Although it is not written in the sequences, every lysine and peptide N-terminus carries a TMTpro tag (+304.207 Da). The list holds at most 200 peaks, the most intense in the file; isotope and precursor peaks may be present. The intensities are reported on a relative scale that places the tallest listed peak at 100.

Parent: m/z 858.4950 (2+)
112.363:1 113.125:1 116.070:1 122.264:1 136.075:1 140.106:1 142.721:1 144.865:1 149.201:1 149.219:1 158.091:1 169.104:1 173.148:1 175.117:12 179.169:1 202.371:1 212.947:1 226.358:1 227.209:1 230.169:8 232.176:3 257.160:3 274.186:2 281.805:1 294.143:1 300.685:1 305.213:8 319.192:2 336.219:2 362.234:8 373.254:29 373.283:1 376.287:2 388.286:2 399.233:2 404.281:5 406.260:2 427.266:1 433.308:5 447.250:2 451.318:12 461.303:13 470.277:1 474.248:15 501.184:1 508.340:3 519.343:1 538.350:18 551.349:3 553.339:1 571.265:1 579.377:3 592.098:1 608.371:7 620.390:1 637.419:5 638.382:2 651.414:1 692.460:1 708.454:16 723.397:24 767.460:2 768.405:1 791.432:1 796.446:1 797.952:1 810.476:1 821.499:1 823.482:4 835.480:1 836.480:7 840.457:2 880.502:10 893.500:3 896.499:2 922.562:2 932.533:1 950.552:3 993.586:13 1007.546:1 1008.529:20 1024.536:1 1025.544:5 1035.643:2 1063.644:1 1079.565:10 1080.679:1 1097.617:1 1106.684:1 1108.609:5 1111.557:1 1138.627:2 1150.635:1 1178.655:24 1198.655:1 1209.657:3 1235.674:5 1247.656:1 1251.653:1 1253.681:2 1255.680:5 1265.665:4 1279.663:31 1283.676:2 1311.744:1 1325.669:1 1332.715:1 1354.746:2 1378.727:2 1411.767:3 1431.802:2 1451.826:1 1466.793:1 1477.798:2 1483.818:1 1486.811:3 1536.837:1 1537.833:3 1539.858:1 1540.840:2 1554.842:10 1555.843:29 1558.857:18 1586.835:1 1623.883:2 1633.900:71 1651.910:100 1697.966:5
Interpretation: GVFDLGDAVSK
Reliability: confident, 99%
Elemental formula: C65[13C]14H128N14[15N]4O23
Calculated monoisotopic mass: 1714.9751 Da
Explained intensity: 29%
Cleavages seen: 10 of 10
Protein: Complement C4-B (C4b, P01029)
Taxon: Mus musculus
Observed mass: 1714.975 Da
Stretches of unproven order: none
Peak identities: 723.397 (b4); 1008.529 (b7); 538.350 (y2); 708.454 (y4); 993.586 (y7); 461.303 (b2); 451.318 (y1); 1079.565 (b8); 880.502 (y6); 362.234 (b1); 305.213 (tag ion); 836.480 (b5); 608.371 (b3); 433.308 (a2); 637.419 (y3); 1108.609 (y8); 1255.680 (y9); 823.482 (y5); 1265.665 (b10); 893.500 (b6); 1354.746 (y10); 620.390 (y3-NH3); 1247.656 (b10-H2O)

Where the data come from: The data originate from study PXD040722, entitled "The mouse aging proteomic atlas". Source organism: Mus musculus. Conditions of this sample: strain: C57BL/6J; genotype: wild type; mixed in run: ages 6, 15, 24 and 30 months. The proteins had been digested by trypsin. MS instrument: Orbitrap Fusion Lumos.